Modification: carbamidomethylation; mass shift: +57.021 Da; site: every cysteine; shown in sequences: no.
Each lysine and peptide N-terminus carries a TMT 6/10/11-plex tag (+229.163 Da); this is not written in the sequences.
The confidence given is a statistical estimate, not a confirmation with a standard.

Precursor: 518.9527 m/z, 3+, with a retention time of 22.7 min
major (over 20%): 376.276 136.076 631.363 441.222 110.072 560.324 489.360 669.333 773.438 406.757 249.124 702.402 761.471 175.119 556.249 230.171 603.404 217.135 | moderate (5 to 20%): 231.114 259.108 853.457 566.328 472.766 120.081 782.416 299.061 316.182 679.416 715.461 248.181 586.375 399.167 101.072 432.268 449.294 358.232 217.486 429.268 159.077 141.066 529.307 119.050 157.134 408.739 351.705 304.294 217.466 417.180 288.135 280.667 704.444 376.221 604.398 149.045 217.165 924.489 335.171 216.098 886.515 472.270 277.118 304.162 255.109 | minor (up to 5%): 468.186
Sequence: TTQAAAIIDHER
Match confidence: secure, 99%
Molecular formula: C63[13C]4H112N19[15N]O22 | Share of listed intensity explained: 38% | Bond coverage: 10 of 11 | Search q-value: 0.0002 | Neutral mass: 1553.836 Da | Residues whose order the peaks leave open: T1-T2
Fragment annotation: 631.363: b4, 441.222: y3, 110.072: Imm-H, 560.324: b3, 669.333: y5, 773.438: b6, 702.402: b5, 175.119: y1, 556.249: y4, 230.171: whole tag, 853.457: y7, 782.416: y6, 101.072: Imm-Q, 432.268: b2, 924.489: y8, 335.171: y5++, 886.515: b7, 304.162: y2

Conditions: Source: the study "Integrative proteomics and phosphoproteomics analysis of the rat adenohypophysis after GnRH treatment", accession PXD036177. Source organism: Rattus norvegicus. Enzymatic digestion was performed using trypsin. Setup: Q Exactive HF, HCD.